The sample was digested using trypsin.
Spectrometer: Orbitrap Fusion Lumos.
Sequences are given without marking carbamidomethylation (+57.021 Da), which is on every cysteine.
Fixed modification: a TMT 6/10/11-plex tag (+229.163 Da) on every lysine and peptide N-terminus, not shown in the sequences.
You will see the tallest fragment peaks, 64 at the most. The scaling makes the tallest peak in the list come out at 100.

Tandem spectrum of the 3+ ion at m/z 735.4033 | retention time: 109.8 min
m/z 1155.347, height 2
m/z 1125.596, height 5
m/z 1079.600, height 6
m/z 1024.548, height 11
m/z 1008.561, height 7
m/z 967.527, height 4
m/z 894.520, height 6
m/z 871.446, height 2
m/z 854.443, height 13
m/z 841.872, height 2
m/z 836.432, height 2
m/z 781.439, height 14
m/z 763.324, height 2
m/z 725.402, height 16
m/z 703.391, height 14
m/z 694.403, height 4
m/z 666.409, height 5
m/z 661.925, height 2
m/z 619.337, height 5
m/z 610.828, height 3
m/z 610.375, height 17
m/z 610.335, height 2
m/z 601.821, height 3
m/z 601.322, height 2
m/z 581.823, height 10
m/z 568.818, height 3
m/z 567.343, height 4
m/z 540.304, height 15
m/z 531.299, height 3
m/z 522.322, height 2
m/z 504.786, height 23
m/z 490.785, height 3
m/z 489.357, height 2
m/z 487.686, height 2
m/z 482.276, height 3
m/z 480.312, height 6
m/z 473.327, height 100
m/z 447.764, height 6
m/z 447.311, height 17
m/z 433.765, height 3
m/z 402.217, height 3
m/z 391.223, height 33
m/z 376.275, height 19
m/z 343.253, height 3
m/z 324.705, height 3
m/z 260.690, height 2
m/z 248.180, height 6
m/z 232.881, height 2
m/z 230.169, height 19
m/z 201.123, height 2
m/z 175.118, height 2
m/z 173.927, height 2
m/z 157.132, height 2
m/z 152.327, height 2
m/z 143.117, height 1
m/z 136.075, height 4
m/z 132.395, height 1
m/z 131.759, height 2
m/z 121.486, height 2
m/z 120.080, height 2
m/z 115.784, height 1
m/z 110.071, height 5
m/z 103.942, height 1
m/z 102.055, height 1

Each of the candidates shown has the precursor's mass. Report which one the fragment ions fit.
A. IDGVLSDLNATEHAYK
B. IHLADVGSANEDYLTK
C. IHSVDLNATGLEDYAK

C
Matches among the b and y ions: 3 for A, 3 for B and 21 for C.

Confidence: 0.99
Matched peaks:
- 376.28: y1 +K
- 447.31: y2 +A
- 610.38: y3 +Y
- 725.40: y4 +D
- 854.44: y5 +E
- 967.53: y6 +L
- 1024.55: y7 +G
- 1125.60: y8 +T
- 343.25: b1 +I
- 480.31: b2 +H
- 567.34: b3 +S
- 666.41: b4 +V
- 781.44: b5 +D
- 391.22: b5(2+)
- 894.52: b6 +L
- 447.76: b6(2+)
- 1008.56: b7 +N
- 504.79: b7(2+)
- 1079.60: b8 +A
- 540.30: b8(2+)
- 619.34: b10(2+) +TG
- 836.43: y5-18
- 324.71: b4-18(2+)
- 531.30: b8-18(2+)
- 581.82: b9-18(2+)
- 610.34: b10-18(2+)
- 610.83: b10-17(2+)
- 102.06: E immonium
- 110.07: H immonium
- 136.08: Y immonium
- 230.17: intact tag